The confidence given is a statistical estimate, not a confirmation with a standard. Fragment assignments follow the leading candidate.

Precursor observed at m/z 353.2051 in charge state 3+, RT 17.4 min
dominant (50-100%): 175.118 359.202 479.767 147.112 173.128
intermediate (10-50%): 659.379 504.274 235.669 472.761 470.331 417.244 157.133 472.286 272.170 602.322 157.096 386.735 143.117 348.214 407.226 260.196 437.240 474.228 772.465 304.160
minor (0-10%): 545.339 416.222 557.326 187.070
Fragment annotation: 175.12 (y1 +R); 304.16 (y2 +E); 417.24 (y3 +I); 545.34 (y4 +K); 659.38 (y5 +N); 772.47 (y6 +I); 386.74 (y6²⁺); 479.77 (y8²⁺ +GE); 157.10 (b2 +VG)
First choice: VGEINKIER, probability 0.99
Theoretical neutral mass: 1056.5928 Da; Precursor error: +0.7 ppm; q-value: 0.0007; Stretches of unproven order: none

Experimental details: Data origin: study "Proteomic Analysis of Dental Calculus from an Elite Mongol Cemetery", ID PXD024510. Conditions of this sample: organism: Homo sapiens; material: dental calculus (archaeological); extract: SP3 protein extraction, trypsin digest. Protein digestion was performed with trypsin. Instrument used: Q Exactive.